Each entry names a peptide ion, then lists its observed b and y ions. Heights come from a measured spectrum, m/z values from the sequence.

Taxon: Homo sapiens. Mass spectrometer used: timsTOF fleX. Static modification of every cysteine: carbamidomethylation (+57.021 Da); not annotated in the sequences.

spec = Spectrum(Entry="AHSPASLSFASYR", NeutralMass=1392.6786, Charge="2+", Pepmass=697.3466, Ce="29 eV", moz=[209.103,296.135,730.352,930.468,1098.558,1185.590,1219.574], ab=[53.4,100.0,75.3,90.4,54.8,68.5,37.0], ion=["b2","b3","y6","y8","y10","y11","b12"])

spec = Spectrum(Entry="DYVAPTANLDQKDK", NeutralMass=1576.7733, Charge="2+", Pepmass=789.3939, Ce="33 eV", moz=[279.098,378.166,449.203,546.256,718.341,860.447,931.484,1032.532,1129.585,1200.622], ab=[6.0,41.3,100.0,40.1,14.4,30.5,12.0,27.0,25.1,5.4], ion=["b2","b3","b4","b5","b7","y7","y8","y9","y10","y11"])

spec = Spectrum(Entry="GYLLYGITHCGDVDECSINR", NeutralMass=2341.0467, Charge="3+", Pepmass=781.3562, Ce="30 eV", moz=[334.176,447.193,447.260,610.324,649.309,781.820,782.859,847.380,866.872,893.378,948.404,992.447,1004.946,1061.488,1084.475], ab=[59.3,54.8,57.8,39.3,44.4,38.5,100.0,40.0,38.5,19.3,36.3,28.9,24.4,37.0,40.0], ion=["b3","y7++","b4","b5","y5","y13++","b14++","b15++","y15++","y7","y16++","y8","y17++","y18++","b19++"])

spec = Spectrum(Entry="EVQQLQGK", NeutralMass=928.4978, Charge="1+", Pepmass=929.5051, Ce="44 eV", moz=[332.193,357.177,445.277,485.235,573.336,598.320,701.394,726.378,783.400], ab=[100.0,98.7,88.3,92.2,54.5,71.4,90.9,61.0,31.2], ion=["y3","b3","y4","b4","y5","b5","y6","b6","b7"])

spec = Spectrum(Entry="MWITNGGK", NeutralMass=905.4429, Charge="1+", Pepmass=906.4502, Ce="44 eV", moz=[204.134,318.127,375.199,431.211,476.246,589.330,646.302,703.323], ab=[100.0,91.4,60.5,75.3,86.4,69.1,55.6,79.0], ion=["y2","b2","y4","b3","y5","y6","b5","b6"])

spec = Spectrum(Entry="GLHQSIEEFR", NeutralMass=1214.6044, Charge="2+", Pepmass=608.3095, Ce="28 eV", moz=[308.172,322.187,436.230,451.230,523.262,580.273,636.346,693.357,765.389,780.389,894.432,908.447,1045.506], ab=[29.6,47.8,23.5,25.0,100.0,32.5,15.5,16.4,12.2,57.9,12.6,92.7,18.2], ion=["b3","y2","b4","y3","b5","y4","b6","y5","b7","y6","b8","y7","y8"])

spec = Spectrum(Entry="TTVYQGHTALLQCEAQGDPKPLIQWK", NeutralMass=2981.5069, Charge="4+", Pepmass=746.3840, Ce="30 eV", moz=[333.192,465.234,480.233,657.346,690.885,835.422,888.421,899.451,955.993,959.458,1009.619,1072.542,1185.626], ab=[75.2,8.9,71.3,94.0,79.2,52.5,21.8,65.3,45.6,100.0,44.6,54.4,56.4], ion=["y2","b4","b9++","b12++","y12++","y14++","b8","y15++","y16++","b9","y8","b10","b11"])